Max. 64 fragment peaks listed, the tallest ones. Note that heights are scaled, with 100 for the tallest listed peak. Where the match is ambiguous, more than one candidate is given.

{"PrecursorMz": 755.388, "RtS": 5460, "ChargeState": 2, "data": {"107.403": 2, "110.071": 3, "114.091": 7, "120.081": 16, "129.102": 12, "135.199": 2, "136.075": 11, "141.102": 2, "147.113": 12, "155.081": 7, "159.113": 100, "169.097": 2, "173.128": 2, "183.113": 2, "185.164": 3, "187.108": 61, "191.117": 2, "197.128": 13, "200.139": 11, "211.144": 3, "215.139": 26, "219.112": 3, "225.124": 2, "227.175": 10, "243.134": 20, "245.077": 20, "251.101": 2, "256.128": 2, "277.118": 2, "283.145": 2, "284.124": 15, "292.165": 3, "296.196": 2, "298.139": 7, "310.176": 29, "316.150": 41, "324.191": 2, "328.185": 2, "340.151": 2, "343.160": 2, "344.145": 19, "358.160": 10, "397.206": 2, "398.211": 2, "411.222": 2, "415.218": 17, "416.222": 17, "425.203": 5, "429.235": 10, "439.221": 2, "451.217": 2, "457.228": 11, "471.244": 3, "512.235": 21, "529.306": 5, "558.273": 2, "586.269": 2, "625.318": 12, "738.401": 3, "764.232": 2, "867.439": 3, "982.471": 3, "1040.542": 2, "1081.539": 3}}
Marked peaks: 147.11: y1 +K, 310.18: y2 +Y, 425.20: y3 +D, 512.24: y4 +S, 625.32: y5 +I, 738.40: y6 +I, 867.44: y7 +E, 982.47: y8 +D, 1081.54: y9 +V, 187.11: b2 +SV, 316.15: b3 +E, 429.24: b4 +I, 129.10: y1-H2O, 292.17: y2-H2O, 169.10: b2-H2O, 298.14: b3-H2O, 411.22: b4-H2O, 159.11: a2, 215.14: internal EI-CO, 225.12: internal EI-H2O, 227.18: internal II, 243.13: internal EI, 245.08: internal DE, 328.19: internal IVD, 340.15: internal DEI-H2O, 344.15: internal VDE, 358.16: internal DEI, 457.23: internal EIVD, 471.24: internal DEII, 136.08: imm Y
Peptide: SVEIVDEIISDYK
Certainty: confident, 99%
Mods: none; Chemical formula: C67H108N14O25; Intensity explained: 74%; Cleavages seen: 11 of 12; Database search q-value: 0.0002; Taxon: Saccharomyces cerevisiae; Measured neutral mass: 1508.761 Da

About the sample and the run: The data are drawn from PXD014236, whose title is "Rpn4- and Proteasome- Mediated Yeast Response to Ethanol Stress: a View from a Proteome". The biological material was derived from Saccharomyces cerevisiae. Experimental condition: medium: YPD. Protein cleavage by trypsin. The mass spectrometer was Q Exactive HF.